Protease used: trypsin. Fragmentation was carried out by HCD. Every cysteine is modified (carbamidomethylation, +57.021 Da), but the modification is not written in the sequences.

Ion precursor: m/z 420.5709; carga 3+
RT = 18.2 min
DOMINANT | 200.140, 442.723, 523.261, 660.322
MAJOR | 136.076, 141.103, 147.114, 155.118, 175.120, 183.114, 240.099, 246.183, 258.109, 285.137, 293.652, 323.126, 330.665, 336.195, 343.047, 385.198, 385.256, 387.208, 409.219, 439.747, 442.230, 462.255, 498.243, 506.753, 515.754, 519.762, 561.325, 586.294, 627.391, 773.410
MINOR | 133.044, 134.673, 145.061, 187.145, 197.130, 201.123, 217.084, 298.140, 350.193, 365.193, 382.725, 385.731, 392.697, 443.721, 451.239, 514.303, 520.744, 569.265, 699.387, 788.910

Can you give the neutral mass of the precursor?
1258.691 Da, from (m/z − 1.00728) × 3.

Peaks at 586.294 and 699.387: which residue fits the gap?
Spacing 113.093 -> leucine or isoleucine (L/I), residue mass 113.084.

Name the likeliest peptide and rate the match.
KRGEDIVSEVK [very high]

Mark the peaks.
147.114	y1+
246.183	y2+
462.255	y4+
561.325	y5+
586.294	b5+
293.652	b5++
699.387	b6+
350.193	b6++
569.265	b5-NH3+
285.137	b5-NH3++
Probably mixed in: NIEQIHNYAR [z=3] - y1+ 175.120, y3+ 409.219, y4+ 523.261, y5+ 660.322, y6+ 773.410